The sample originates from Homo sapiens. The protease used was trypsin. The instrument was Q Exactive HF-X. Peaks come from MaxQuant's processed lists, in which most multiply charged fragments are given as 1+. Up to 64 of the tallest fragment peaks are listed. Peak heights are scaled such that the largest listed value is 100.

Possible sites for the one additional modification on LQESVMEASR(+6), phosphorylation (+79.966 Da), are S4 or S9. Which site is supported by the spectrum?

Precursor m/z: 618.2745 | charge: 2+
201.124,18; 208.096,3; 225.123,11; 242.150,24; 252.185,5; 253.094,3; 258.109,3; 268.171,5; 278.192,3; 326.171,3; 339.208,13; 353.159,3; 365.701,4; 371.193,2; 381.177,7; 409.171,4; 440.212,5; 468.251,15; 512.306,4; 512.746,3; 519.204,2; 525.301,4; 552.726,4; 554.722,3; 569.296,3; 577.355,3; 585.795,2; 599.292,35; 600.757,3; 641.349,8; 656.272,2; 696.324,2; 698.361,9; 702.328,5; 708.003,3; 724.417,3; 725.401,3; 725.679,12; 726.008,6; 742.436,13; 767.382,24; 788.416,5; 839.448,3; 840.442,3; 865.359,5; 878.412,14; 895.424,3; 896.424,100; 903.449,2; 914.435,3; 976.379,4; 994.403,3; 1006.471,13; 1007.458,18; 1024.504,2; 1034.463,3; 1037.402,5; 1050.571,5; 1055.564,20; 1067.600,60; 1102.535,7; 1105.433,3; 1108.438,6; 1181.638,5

Assigned site S4: LQES(ph)VMEASR(+6). For y3+ at 339.208, y4+ at 468.251 and y5+ at 599.292, S4 gives a match and placement on S9 gives none.

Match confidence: very strong, 99%
Identified fragments: 268.171 is y2+, 339.208 is y3+, 468.251 is y4+, 599.292 is y5+, 698.361 is y6+, 865.359 is y7+, 994.403 is y8+, 242.150 is b2+, 371.193 is b3+, 767.382 is y7-H3PO4+, 896.424 is y8-H3PO4+, 1105.433 is y9-NH3+, 512.746 is y9-H3PO4++, 552.726 is y9-H2O++, 225.123 is b2-NH3+, 440.212 is b4-H3PO4+, 1037.402 is b9-H2O+, 258.109 is internal-QE